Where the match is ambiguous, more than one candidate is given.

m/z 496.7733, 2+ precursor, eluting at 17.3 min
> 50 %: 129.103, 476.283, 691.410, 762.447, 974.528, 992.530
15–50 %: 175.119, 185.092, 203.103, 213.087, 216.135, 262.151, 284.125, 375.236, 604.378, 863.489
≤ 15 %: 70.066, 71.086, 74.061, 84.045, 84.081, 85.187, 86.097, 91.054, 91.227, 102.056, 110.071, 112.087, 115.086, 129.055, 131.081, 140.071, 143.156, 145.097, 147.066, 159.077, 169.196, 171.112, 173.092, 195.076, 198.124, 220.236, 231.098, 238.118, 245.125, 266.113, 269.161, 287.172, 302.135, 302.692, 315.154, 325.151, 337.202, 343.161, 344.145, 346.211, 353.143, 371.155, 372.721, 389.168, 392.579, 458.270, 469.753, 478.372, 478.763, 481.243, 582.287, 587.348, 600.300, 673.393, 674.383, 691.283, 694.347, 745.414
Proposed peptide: ETASKTLSR (confidence 99%)
PTMs: none
Precursor error: +2.2 ppm
Share of listed intensity explained: 64%
Backbone bonds with an ion: 8 of 8
Protein: E3 ubiquitin-protein ligase RNF213 (RNF213, Q63HN8)
Protein positions: 3983-3991
Taxon: Homo sapiens
Measured neutral mass: 991.532 Da
Explained peaks: 175.119: y1, 262.151: y2, 375.236: y3, 476.283: y4, 604.378: y5, 302.692: y5 2+, 691.410: y6, 346.211: y6 2+, 762.447: y7, 863.489: y8, 231.098: b2, 302.135: b3, 389.168: b4, 245.125: y2-NH3, 458.270: y4-H2O, 587.348: y5-NH3, 673.393: y6-H2O, 674.383: y6-NH3, 337.202: y6-H2O 2+, 745.414: y7-NH3, 372.721: y7-H2O 2+, 213.087: b2-H2O, 284.125: b3-H2O, 371.155: b4-H2O, 600.300: b6-H2O, 102.056: a1, 203.103: a2, 131.081: int(AS-CO), 145.097: int(TA-CO), 159.077: int(AS), 173.092: int(TA), 198.124: int(SK-H2O), 216.135: int(SK), 269.161: int(ASK-H2O), 287.172: int(ASK), 74.061: imm T, 84.045: imm E-H2O, 84.081: imm K-NH3, 86.097: imm L/I, 112.087: imm R-NH3

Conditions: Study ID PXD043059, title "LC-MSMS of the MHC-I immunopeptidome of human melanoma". In terms of species, the sample is from Homo sapiens. Sample details: extract: MHC class I immunoprecipitated peptides. Data were acquired on peptides that had not been treated with a protease. MS/MS acquired on orbitrap.